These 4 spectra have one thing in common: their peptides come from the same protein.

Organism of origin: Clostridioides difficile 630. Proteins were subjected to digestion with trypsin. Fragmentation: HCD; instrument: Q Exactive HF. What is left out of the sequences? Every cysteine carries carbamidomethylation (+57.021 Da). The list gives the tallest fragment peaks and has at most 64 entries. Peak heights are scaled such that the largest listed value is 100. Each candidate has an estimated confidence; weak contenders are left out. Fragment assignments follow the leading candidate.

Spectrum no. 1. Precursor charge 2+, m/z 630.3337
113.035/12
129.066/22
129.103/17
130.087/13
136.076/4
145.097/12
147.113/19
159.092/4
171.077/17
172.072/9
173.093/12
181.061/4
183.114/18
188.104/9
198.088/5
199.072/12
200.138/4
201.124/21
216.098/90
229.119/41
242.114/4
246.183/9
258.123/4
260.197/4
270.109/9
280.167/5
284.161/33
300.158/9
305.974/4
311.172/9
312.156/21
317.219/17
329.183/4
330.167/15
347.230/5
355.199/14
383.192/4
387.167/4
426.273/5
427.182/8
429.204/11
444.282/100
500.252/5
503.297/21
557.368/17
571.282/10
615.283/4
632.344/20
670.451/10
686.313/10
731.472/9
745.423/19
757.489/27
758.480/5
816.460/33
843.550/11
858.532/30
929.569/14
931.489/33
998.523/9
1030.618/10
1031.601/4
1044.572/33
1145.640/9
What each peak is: {"y1 +K": 147.113, "y2 +V": 246.183, "y3 +A": 317.219, "y4 +W": 503.297, "y5 +E": 632.344, "y6 +I": 745.423, "y7 +A": 816.460, "y8 +D": 931.489, "y9 +L": 1044.572, "b2 +TN": 216.098, "b3 +L": 329.183, "y1-H2O": 129.103, "y1-NH3": 130.087, "b2-H2O": 198.088, "b2-NH3": 199.072, "b3-H2O": 311.172, "b3-NH3": 312.156, "b4-NH3": 427.182, "a2": 188.104, "internal-LDA": 300.158, "internal-EWA": 387.167, "internal-AIEW": 500.252, "imm(W)": 159.092}
Match: TNLDAIEWAVK
Estimated confidence: firm

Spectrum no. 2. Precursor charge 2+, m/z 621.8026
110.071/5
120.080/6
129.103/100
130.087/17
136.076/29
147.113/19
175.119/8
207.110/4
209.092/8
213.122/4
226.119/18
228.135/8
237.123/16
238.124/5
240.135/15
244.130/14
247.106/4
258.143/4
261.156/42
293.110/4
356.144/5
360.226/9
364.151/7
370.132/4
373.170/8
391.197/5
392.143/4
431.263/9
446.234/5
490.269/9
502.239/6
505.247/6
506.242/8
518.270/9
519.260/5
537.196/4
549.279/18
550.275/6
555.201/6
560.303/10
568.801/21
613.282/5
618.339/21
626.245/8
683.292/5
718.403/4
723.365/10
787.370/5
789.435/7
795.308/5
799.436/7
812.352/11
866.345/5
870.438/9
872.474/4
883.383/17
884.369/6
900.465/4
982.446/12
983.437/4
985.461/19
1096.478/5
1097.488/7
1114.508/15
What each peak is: {"y1 +K": 147.113, "y2 +N": 261.156, "y3 +V": 360.226, "y4 +A": 431.263, "y5 +E": 560.303, "y6 +Y": 723.365, "y7 +F": 870.438, "y8 +D": 985.461, "y9 +E": 1114.508, "b2 +KE": 258.143, "b3 +D": 373.170, "b5 +FY": 683.292, "b6 +E": 812.352, "b7 +A": 883.383, "b8 +V": 982.446, "b9 +N": 1096.478, "y1-H2O": 129.103, "y1-NH3": 130.087, "y2-NH3": 244.130, "y9-NH3": 1097.488, "b2-H2O": 240.135, "b3-NH3": 356.144, "b4-H2O": 502.239, "b6-NH3": 795.308, "b7-NH3": 866.345, "prec-NH3 2+": 613.282, "internal-YEA": 364.151, "internal-EDF": 392.143, "imm(F)": 120.080, "imm(Y)": 136.076}
Match: KEDFYEAVNK
Estimated confidence: firm

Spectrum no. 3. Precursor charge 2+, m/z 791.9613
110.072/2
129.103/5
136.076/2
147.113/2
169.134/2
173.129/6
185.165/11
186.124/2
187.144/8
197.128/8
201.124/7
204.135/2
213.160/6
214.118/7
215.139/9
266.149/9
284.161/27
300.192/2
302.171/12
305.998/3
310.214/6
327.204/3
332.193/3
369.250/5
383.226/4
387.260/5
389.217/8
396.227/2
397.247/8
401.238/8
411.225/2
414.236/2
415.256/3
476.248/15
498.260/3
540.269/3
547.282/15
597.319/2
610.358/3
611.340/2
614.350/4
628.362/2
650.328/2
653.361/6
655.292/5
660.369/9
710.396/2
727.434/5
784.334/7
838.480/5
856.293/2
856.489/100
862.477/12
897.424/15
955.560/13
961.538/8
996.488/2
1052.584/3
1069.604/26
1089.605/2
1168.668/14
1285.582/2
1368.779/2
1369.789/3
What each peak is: {"y1 +K": 147.113, "y2 +G": 204.135, "y4 +GA": 332.193, "y5 +G": 389.217, "y6 +S": 476.248, "y7 +A": 547.282, "y8 +I": 660.369, "y10 +PV": 856.489, "y11 +V": 955.560, "y12 +N": 1069.604, "y13 +V": 1168.668, "y15 +SL": 1368.779, "b2 +IT": 215.139, "b3 +S": 302.171, "b4 +L": 415.256, "b6 +VN": 628.362, "b7 +V": 727.434, "y1-H2O": 129.103, "y2-H2O": 186.124, "y10-H2O": 838.480, "y12-NH3": 1052.584, "b2-H2O": 197.128, "b3-H2O": 284.161, "b4-H2O": 397.247, "b6-H2O": 610.358, "b6-NH3": 611.340, "a2": 187.144, "a4": 387.260, "internal-SL-CO": 173.129, "internal-LV-CO": 185.165, "internal-SL": 201.124, "internal-LV": 213.160, "internal-VN": 214.118, "internal-SLV": 300.192, "internal-PVI": 310.214, "internal-LVN": 327.204, "internal-TSLV": 401.238, "internal-SLVN": 414.236, "y15 isotope": 1369.789}
Match: ITSLVNVPVIASGGAGK
Estimated confidence: firm

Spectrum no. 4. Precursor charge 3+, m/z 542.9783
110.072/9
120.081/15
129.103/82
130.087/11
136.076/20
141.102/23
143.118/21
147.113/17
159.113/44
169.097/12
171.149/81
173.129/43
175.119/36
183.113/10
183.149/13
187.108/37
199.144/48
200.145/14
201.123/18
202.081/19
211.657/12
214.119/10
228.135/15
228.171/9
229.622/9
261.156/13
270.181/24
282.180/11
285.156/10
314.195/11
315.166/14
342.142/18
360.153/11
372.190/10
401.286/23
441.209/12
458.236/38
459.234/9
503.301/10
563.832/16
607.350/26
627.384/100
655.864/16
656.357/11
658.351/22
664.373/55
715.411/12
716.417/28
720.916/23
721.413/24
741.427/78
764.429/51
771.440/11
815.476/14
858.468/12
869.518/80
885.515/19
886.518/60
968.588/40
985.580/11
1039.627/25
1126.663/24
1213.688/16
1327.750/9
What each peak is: {"y1 +R": 175.119, "y3 +LI": 401.286, "y5 +PE": 627.384, "y5 2+": 314.195, "y6 +N": 741.427, "y7 +K": 869.518, "y8 +V": 968.588, "y9 +A": 1039.627, "y10 +S": 1126.663, "y10 2+": 563.832, "y11 +S": 1213.688, "y11 2+": 607.350, "y12 +N": 1327.750, "y12 2+": 664.373, "y13 2+ +I": 720.916, "y14 2+ +S": 764.429, "b2 +VS": 187.108, "y12-NH3 2+": 655.864, "b2-H2O": 169.097, "b3-H2O": 282.180, "a2": 159.113, "internal-SI-CO": 173.129, "internal-SI-H2O": 183.113, "internal-SI": 201.123, "internal-NS": 202.081, "internal-IN": 228.135, "internal-VK": 228.171, "internal-SIN": 315.166, "internal-NSSA": 360.153, "y13 2+ isotope": 721.413}
Match: VSINSSAVKNPELIR
Estimated confidence: firm

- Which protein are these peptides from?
  Imidazole glycerol phosphate synthase subunit HisF (hisF, Q18C74).

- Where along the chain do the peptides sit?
  VSINSSAVKNPELIR (100-114), TNLDAIEWAVK (150-160), ITSLVNVPVIASGGAGK (191-207), KEDFYEAVNK (208-217).

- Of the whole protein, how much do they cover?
  The peptides cover 53 of the 252 residues, i.e. 21%.